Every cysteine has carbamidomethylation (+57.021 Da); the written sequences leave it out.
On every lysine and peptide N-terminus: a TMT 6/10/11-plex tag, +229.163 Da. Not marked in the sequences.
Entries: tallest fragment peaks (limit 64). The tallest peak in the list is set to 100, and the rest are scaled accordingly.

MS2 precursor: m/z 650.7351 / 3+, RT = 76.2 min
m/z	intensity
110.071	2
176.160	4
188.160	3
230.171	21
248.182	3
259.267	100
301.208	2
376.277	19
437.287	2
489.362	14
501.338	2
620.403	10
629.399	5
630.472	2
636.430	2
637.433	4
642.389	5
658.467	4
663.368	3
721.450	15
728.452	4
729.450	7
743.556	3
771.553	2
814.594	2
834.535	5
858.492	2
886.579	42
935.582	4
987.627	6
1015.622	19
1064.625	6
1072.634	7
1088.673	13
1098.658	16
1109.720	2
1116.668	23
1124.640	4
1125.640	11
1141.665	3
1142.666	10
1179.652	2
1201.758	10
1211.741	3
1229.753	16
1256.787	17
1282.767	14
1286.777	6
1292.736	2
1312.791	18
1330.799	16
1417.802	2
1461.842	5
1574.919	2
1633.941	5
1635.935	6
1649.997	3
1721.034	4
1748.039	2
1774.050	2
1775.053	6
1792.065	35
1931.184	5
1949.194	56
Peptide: AKLDETLTMLK 99%
Modified residues: only the fixed ones | Theoretical neutral mass: 1949.1840 Da | Precursor error: -0.3 ppm | Explained intensity: 47% | Bonds covered: 10 of 10 | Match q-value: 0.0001 | Source protein: Putative aminopeptidase YsdC (ysdC, P94521) | Position in protein: 2-12 | Organism: Bacillus subtilis | Order taken from the database: none
Assigned peaks: 230.171 is whole tag; 301.208 is b(1); 376.277 is y(1); 489.362 is y(2); 620.403 is y(3); 630.472 is a(2); 658.467 is b(2); 721.450 is y(4); 743.556 is a(3); 771.553 is b(3); 834.535 is y(5); 886.579 is b(4); 935.582 is y(6); 987.627 is a(5); 1015.622 is b(5); 1064.625 is y(7); 1088.673 is a(6); 1098.658 is b(6)-H2O; 1116.668 is b(6); 1179.652 is y(8); 1201.758 is a(7); 1211.741 is b(7)-H2O; 1229.753 is b(7); 1292.736 is y(9); 1312.791 is b(8)-H2O; 1330.799 is b(8); 1461.842 is b(9); 1574.919 is b(10); 1649.997 is y(10)

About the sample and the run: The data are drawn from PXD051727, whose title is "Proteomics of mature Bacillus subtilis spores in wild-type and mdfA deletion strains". In terms of species, the sample is from Bacillus subtilis PY79. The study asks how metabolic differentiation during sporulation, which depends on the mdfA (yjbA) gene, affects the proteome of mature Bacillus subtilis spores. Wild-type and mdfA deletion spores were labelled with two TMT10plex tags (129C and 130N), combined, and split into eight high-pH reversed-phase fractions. Experimental condition: strain: PY79; material: mature spores; extract: high pH reversed-phase peptide fraction; fraction: 6. Peptides were produced with trypsin as the protease. The spectra were recorded on Orbitrap Fusion.